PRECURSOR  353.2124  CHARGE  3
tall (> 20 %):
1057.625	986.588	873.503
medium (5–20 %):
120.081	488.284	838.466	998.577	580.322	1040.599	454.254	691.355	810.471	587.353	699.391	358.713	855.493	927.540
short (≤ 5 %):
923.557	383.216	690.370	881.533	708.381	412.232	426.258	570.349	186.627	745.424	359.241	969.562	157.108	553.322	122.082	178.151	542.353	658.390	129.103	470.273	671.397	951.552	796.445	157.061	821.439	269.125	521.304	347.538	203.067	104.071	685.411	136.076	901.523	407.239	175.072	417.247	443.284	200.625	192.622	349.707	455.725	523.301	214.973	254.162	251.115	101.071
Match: RRSAVERLA (prob. 99%)
Molecular formula: C43H80N18O13; Monoisotopic mass: 1056.6152 Da; Error: +0.1 ppm; Intensity explained: 47%; Bond coverage: 7 of 8; Taxon: Homo sapiens; Neutral mass: 1056.615 Da; Residues the ladder does not order: L8-A9
Interpreted peaks: 157.108 = b2^2 | 200.625 = b3^2 | 347.538 = precursor-17^3 | 359.241 = y3 | 383.216 = b3-17 | 454.254 = b4-17 | 470.273 = y4-18 | 488.284 = y4 | 542.353 = a5 | 553.322 = b5-17 | 570.349 = b5 | 587.353 = y5 | 658.390 = y6 | 671.397 = a6 | 699.391 = b6 | 745.424 = y7 | 838.466 = b7-17 | 855.493 = b7 | 901.523 = y8 | 951.552 = b8-17 | 1057.625 = precursor

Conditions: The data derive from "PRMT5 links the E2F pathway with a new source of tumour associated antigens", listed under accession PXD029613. The sample was obtained from Homo sapiens. Experimental condition: strain: HCT116; material: colon cancer cells. Proteolytic digestion was not part of the sample preparation. Instrument: Orbitrap Fusion Lumos.